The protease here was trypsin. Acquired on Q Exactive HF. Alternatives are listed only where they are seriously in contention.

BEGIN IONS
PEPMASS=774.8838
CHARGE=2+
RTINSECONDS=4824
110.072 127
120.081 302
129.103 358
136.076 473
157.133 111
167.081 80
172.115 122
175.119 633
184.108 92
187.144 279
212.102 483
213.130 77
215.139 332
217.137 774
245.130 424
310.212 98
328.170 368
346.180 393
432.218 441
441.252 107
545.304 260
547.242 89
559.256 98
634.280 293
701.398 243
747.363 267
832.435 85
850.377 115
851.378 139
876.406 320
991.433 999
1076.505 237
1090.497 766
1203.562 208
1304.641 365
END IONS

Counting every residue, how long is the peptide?
13 residues long.

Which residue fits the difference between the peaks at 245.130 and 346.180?
The spacing comes out at 101.050. That corresponds to threonine (T), residue mass 101.048.

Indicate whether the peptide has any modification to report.
No modification to report.

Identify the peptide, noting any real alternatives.
MLTLVDELSDQER
P(correct): 99%
Also possible: none

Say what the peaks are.
y1 at 175.12, y3 at 432.22, y4 at 547.24, y5 at 634.28, y6 at 747.36, y7 at 876.41, y8 at 991.43, y9 at 1090.50, y11 at 1304.64, b2 at 245.13, b3 at 346.18, b3-H2O at 328.17, b4-H2O at 441.25, a2 at 217.14, internal LT-CO at 187.14, internal LT at 215.14
Probable second peptide in the scan: M[+15.9949]PSAVGYQPNLADEMGVLQER (3+, m/z 774.37): y4 at 545.30, b6 at 559.26, y6 at 701.40, y7 at 832.44, b8 at 850.38, y9 at 1076.51